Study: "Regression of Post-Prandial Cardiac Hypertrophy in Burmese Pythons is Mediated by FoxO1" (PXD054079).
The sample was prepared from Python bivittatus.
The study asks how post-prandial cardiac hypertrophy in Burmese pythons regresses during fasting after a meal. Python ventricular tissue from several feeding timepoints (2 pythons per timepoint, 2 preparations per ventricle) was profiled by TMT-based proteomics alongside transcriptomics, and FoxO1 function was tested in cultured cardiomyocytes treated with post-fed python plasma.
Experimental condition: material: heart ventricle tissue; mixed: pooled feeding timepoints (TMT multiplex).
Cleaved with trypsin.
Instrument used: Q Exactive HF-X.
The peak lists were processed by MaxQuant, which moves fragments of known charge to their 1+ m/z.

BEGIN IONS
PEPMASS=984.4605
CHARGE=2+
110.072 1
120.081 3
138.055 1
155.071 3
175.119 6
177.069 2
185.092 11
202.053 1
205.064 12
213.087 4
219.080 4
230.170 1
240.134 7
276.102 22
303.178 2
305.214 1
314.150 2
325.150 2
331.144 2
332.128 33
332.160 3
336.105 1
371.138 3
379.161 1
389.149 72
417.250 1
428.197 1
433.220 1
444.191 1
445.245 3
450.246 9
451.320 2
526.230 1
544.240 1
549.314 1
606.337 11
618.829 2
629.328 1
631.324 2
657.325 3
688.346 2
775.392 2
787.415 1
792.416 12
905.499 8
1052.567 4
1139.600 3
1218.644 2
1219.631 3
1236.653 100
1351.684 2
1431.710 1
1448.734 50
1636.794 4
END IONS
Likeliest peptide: [+42.0106]-AAM[+15.9949]GMPDPSFLWGVFQR
Certainty: very high, 99%
Competing matches: none
Modifications: acetylation on the N-terminus and oxidation on M3
Formula: C90H130N22O24S2
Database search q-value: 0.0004
Species: Python bivittatus
Observed mass: 1966.906 Da
Marked peaks: F immonium = 120.081; y1 = 175.119; int M[+15.9949]G-CO = 177.069; b2 = 185.092; int M[+15.9949]G = 205.064; int PD = 213.087; int AM[+15.9949] = 219.080; int AM[+15.9949]G = 276.102; y2 = 303.178; int PSF-H2O = 314.150; b4-CH4SO = 325.150; b3 = 332.128; int PSF = 332.160; int M[+15.9949]GM = 336.105; b4-H2O = 371.138; b4 = 389.149; y3-NH3 = 433.220; int PSFL = 445.245; y3 = 450.246; int PDPSF = 544.240; y4 = 549.314; y5 = 606.337; y10++ = 618.829; int PSFLW = 631.324; int PDPSFL = 657.325; int PSFLWG = 688.346; y6-NH3 = 775.392; y6 = 792.416; y7 = 905.499; y8 = 1052.567; y9 = 1139.600; y10-H2O = 1218.644; y10-NH3 = 1219.631; y10 = 1236.653; y11 = 1351.684; y12-NH3 = 1431.710; y12 = 1448.734; y14 = 1636.794